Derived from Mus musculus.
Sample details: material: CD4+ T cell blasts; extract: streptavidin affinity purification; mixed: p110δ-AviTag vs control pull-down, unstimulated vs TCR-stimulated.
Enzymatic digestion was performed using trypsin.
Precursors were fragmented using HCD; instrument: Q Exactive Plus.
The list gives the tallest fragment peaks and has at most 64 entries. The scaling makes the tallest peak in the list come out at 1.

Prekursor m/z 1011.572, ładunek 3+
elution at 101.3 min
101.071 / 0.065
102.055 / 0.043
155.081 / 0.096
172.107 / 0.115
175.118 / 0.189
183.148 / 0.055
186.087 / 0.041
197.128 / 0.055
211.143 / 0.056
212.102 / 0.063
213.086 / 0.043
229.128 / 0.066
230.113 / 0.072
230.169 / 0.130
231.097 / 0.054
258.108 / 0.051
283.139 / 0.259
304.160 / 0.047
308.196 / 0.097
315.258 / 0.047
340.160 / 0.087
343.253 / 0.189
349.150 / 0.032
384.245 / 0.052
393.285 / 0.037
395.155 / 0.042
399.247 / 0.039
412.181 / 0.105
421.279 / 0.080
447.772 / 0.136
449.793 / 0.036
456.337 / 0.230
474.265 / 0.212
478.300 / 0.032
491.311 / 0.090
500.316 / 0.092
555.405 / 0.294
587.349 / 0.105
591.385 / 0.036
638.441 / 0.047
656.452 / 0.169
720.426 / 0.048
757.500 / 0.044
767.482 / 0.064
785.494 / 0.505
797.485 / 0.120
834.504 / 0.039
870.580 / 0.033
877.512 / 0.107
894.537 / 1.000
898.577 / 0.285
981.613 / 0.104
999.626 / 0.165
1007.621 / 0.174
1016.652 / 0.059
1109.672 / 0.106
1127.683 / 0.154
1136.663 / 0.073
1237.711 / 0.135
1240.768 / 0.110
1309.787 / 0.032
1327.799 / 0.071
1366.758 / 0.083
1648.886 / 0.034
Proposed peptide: [TMT6plex]-LLVTELTQLSGPGQETELPPLLGLER
How sure: firm
Other possibilities: none found
Modified residues: a TMT 6/10/11-plex tag on the N-terminus
Share of listed intensity explained: 90%
Cleavages seen: 21 of 25
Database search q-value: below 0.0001
Observed mass: 3031.694 Da
Order taken from the database: P12-Q14, P20-L21, G23-L24
Marked peaks: 101.07 is imm. Q, 102.06 is imm. E, 155.08 is internal GP, 175.12 is y1, 183.15 is internal LP-28, 186.09 is internal GQ, 211.14 is internal LP, 212.10 is internal GPG, 213.09 is internal TE-18, 230.11 is internal TQ, 230.17 is cleaved tag, 231.10 is internal TE, 258.11 is internal QE, 283.14 is internal PGQ, 304.16 is y2, 308.20 is internal LPP, 315.26 is a1, 340.16 is internal GPGQ, 343.25 is b1, 399.25 is y7^2, 412.18 is internal PGQE, 421.28 is internal LPPL, 447.77 is y8^2, 456.34 is b2, 474.27 is y4, 478.30 is internal PPLLG, 555.41 is b3, 587.35 is y5, 591.39 is internal PPLLGL, 638.44 is b4-18, 656.45 is b4, 757.50 is a5, 767.48 is b5-18, 785.49 is b5, 797.49 is y7, 870.58 is a6, 877.51 is y8-17, 894.54 is y8, 898.58 is b6, 981.61 is b7-18, 999.63 is b7, 1007.62 is y9, 1109.67 is b8-18, 1127.68 is b8, 1136.66 is y10, 1237.71 is y11, 1240.77 is b9, 1309.79 is b10-18, 1327.80 is b10, 1366.76 is y12, 1648.89 is y15